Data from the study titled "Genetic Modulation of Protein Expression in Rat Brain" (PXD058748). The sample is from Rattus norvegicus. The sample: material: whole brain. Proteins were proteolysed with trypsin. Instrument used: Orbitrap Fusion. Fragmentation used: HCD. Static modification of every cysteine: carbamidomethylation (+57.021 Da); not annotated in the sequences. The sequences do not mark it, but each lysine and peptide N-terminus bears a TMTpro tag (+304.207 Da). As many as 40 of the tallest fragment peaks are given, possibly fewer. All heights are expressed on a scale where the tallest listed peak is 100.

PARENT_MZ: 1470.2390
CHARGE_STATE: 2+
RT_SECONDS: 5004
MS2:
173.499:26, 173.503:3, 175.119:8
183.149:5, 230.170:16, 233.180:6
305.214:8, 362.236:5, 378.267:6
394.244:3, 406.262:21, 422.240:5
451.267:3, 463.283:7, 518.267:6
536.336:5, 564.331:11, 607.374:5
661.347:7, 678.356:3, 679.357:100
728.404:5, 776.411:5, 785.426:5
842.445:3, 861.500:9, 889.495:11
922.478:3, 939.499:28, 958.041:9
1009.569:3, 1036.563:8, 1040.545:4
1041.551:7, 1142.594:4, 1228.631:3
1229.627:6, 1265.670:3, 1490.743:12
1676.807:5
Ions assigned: y1 = 175.119, y5 = 518.267, y7 = 728.404, y8 = 785.426, y9 = 842.445, y10 = 939.499, y11 = 1040.545, y13 = 1228.631, b1 = 406.262, b2 = 463.283, b3 = 564.331, b4 = 679.357, b5 = 776.411, b6 = 889.495, b7 = 1036.563, y10-NH3 = 922.478, b4-H2O = 661.347, a1 = 378.267, a3 = 536.336, a6 = 861.500, internal-PGGPI = 422.240, tag ion = 305.214
Best match: TGTDPIFIDADFNSTTPGGPIGGQTR, probability 99%
Modifications: only the fixed ones
Formula: C122[13C]7H200N32[15N]2O44
Monoisotopic mass: 2938.4633 Da
Error: +0.0 ppm
Cleavages seen: 15 of 25
Residues whose order the peaks leave open: I8-N13, S14-T15, P20-I21, G22-T25